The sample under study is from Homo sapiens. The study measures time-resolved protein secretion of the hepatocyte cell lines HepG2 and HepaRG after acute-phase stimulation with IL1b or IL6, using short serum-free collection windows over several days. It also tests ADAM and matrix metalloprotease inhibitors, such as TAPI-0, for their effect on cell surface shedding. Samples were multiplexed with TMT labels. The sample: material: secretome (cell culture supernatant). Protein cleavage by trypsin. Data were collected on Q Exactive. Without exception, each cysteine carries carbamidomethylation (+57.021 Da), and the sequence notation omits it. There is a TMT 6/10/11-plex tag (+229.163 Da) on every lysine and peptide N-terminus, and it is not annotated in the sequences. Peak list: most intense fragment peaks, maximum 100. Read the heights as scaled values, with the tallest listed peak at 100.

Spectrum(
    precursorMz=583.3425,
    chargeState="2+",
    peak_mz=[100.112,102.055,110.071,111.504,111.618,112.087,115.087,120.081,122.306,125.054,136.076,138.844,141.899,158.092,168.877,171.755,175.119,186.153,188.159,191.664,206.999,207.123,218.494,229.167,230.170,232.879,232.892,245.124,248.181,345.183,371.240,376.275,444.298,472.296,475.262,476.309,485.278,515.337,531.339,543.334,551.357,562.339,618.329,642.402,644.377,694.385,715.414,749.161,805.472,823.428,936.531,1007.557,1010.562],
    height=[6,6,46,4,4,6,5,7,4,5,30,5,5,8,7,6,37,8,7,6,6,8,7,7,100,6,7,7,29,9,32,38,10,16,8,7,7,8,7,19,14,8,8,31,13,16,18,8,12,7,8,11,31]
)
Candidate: IEAVYVSR 0.99
Mass error: -0.1 ppm | Share of listed intensity explained: 43% | Bonds covered: 6 of 7 | Source protein: RNA-binding protein 15 (RBM15, Q96T37) | Position in protein: 247-254 | Species: Homo sapiens | Observed mass: 1164.670 Da
Ions assigned: y1 = 175.119, y6 = 694.385, y7 = 823.428, b2 = 472.296, b3 = 543.334, b4 = 642.402, b5 = 805.472, y1-NH3 = 158.092, y2-NH3 = 245.124, a2 = 444.298, a3 = 515.337, immonium E = 102.055, immonium R-NH3 = 112.087, immonium Y = 136.076, tag ion = 230.170